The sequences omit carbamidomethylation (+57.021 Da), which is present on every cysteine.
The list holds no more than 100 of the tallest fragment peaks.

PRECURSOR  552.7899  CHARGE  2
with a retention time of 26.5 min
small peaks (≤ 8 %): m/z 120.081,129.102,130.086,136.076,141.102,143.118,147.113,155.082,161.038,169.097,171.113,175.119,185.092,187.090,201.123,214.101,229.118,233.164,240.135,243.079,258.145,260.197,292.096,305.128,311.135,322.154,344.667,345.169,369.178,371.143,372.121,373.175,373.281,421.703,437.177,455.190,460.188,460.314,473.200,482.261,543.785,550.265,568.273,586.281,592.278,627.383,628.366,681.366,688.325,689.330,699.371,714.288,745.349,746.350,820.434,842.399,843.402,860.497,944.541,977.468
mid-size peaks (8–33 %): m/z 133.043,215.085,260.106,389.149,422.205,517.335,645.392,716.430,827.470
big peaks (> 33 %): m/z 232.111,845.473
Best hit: CVEAQGSLLK (confidence 99%)
Modified residues: only the fixed ones; Calculated mass: 1103.5645 Da; Precursor error: +0.7 ppm; Matched intensity: 70%
Peak labels: 129.102 is y1-H2O, 130.086 is y1-NH3, 133.043 is a1, 147.113 is y1, 201.123 is internal SL, 229.118 is internal VE, 232.111 is a2, 240.135 is internal GSL-H2O, 258.145 is internal GSL, 260.106 is b2, 260.197 is y2, 373.281 is y3, 389.149 is b3, 460.188 is b4, 460.314 is y4, 517.335 is y5, 543.785 is precursor-H2O²⁺, 627.383 is y6-H2O, 628.366 is y6-NH3, 645.392 is y6, 714.288 is b7-H2O, 716.430 is y7, 827.470 is y8-H2O, 845.473 is y8, 944.541 is y9

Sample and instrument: Recorded for this sample: run type: standard. The experiment used HCD for fragmentation. Material: synthetic peptides.